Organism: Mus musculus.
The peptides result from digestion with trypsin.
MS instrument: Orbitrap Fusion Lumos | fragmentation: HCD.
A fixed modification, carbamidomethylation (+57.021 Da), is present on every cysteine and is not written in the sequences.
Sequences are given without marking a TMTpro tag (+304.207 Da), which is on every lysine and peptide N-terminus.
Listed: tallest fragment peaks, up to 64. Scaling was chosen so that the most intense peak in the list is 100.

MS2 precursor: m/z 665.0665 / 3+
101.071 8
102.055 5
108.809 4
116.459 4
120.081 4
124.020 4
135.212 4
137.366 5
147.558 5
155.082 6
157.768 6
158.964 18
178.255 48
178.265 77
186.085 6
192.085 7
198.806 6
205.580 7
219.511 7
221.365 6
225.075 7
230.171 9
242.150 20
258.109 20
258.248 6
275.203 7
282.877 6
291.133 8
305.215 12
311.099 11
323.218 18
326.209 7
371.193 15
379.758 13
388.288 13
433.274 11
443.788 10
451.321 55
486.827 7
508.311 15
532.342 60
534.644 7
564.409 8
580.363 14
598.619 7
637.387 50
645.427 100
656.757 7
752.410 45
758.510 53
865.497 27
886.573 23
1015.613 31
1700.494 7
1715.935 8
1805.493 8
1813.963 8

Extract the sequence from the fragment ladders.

Precursor: m/z 665.0665; charge: 3+; neutral mass: 1992.178 Da.

Reading the y ions from the C-terminus, with water plus a proton (19.018) as the start:
y1 451.321: +432.303 = K(+304.21)
y2 580.363: +129.042 = E
y3 637.387: +57.024 = G
y4 752.410: +115.023 = D
y5 865.497: +113.087 = L/I
The gap from the last y ion to the whole peptide (MH+) is 1127.69, which corresponds to a gap of unknown composition

Series: b; read from: N-terminus; start: a proton (1.007):
b1 433.274: +432.267 = Q with the terminal +304.21
b2 532.342: +99.068 = V
b3 645.427: +113.085 = L/I
b4 758.510: +113.083 = L/I
b5 886.573: +128.063 = Q
b6 1015.613: +129.040 = E

Joining the ladders at b 1015.613 and y 865.497: 113.08 = L/I

Matched peptide: QVILQELLDGEK. Calculated mass: 1992.175 Da. The mass differences alone cannot distinguish L from I.

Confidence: high
Matched peaks: 101.071 immonium Q, 102.055 immonium E, 242.150 internal LQ, 258.109 internal QE, 305.215 intact tag, 371.193 internal LQE, 433.274 b1, 451.321 y1, 532.342 b2, 580.363 y2, 637.387 y3, 645.427 b3, 752.410 y4, 758.510 b4, 865.497 y5, 886.573 b5, 1015.613 b6